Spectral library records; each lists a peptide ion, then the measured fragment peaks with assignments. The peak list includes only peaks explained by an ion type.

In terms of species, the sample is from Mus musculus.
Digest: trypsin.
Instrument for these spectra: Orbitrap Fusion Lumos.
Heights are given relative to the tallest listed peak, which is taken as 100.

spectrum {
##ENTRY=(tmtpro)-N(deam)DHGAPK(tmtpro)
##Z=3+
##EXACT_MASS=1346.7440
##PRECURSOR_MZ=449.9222
mz                RelativeIntensity label
110.071           79                imm H
195.087           5                 int(HG)
225.098           3                 int(DH-CO)
253.093           4                 int(DH)
274.690           14                y2++
305.214           22                whole tag
310.114           3                 int(DHG)
356.173           4                 b4-H2O++
392.247           2                 a1
420.241           17                b1
517.258           3                 b2-H2O
535.268           100               b2
548.372           52                y2
619.409           3                 y3
644.332           29                a3
654.316           16                b3-H2O
672.327           74                b3
676.430           4                 y4
729.348           38                b4
772.390           3                 a5
800.384           2                 b5
}
Reliability: probable, 95%

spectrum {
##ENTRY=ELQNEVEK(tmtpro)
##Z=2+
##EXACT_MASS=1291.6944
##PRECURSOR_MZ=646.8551
mz                RelativeIntensity label
215.139           38                a2
216.098           6                 int(NE-CO)
225.123           23                b2-H2O
226.082           29                int(NE-H2O)
242.149           11                int(LQ)
243.108           15                int(QN)
243.134           8                 b2
244.092           22                int(NE)
305.214           24                whole tag
343.161           6                 int(NEV)
353.181           20                b3-H2O
354.140           9                 int(QNE-H2O)
371.192           7                 b3
372.151           12                int(QNE)
451.319           76                y1
468.208           3                 b4-NH3
562.351           24                y2-H2O
580.362           100               y2
596.267           10                b5-H2O
614.278           4                 b5
679.429           43                y3
790.461           8                 y4-H2O
808.471           12                y4
905.488           4                 y5-NH3
922.514           15                y5
}
Reliability: secure, 99%

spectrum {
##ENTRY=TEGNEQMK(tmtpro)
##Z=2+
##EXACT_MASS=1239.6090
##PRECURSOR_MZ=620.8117
mz                RelativeIntensity label
169.061           4                 int(EG-H2O)
172.072           11                int(GN)
187.071           3                 int(EG)
203.103           40                a2
213.087           5                 b2-H2O
216.098           3                 int(NE-CO)
226.082           7                 int(NE-H2O)
231.097           31                b2
244.093           7                 int(NE)
270.108           5                 b3-H2O
283.103           13                int(EGN-H2O)
288.119           10                b3
301.114           14                int(EGN)
305.214           15                whole tag
385.135           6                 b4-NH3
402.162           5                 b4
451.320           100               y1
513.194           4                 b5-H2O
514.179           2                 b5-NH3
531.204           6                 b5
564.350           3                 y2-H2O
582.360           76                y2
692.408           6                 y3-H2O
693.392           22                y3-NH3
710.419           22                y3
821.450           6                 y4-H2O
839.461           9                 y4
993.499           2                 y6-NH3
1010.524          5                 y6
}
Reliability: secure, 99%

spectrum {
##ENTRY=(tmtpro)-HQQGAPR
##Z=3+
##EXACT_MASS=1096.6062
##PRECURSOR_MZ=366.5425
mz                RelativeIntensity label
110.071           100               imm H
112.087           11                imm R-NH3
157.108           4                 y1-H2O
158.092           15                y1-NH3
175.119           52                y1
221.640           12                b1++
272.172           17                y2
285.670           4                 b2++
305.215           39                whole tag
400.230           27                y4
414.278           16                a1
442.274           22                b1
511.263           9                 y5-NH3
528.289           11                y5
639.321           15                y6-NH3
656.348           10                y6
}
Reliability: probable, 95%